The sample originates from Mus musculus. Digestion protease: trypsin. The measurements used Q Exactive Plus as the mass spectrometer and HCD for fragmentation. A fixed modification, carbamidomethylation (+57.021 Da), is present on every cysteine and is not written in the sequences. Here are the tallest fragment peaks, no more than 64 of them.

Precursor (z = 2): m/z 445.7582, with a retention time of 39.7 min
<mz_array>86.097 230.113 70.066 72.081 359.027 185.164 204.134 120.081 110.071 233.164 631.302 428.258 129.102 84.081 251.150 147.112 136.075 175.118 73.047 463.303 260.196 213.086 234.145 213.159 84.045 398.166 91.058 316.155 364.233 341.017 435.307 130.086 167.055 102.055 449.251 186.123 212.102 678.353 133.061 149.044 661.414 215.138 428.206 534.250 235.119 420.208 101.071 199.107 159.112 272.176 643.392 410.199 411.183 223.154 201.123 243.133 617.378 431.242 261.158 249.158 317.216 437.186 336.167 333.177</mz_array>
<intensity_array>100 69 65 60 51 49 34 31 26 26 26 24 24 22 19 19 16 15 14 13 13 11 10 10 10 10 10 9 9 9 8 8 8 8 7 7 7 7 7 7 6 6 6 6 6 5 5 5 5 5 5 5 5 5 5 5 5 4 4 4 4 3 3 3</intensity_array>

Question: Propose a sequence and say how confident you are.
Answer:
#1 VILHPTPN	highly likely

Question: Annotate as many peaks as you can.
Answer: 70.066 (imm P) | 72.081 (imm V) | 86.097 (imm L/I) | 110.071 (imm H) | 133.061 (y1) | 185.164 (a2) | 199.107 (int. PT) | 212.102 (y2-H2O) | 213.086 (y2-NH3) | 213.159 (b2) | 223.154 (int. LH-CO) | 230.113 (y2) | 235.119 (int. HP) | 251.150 (int. LH) | 336.167 (int. HPT) | 364.233 (int. ILH) | 410.199 (y4-H2O) | 411.183 (y4-NH3) | 428.206 (y4) | 435.307 (a4) | 449.251 (int. LHPT) | 463.303 (b4) | 643.392 (b6-H2O) | 678.353 (y6)

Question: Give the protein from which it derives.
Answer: Calcium-dependent secretion activator 1 (Cadps, Q80TJ1), residues 478 to 485.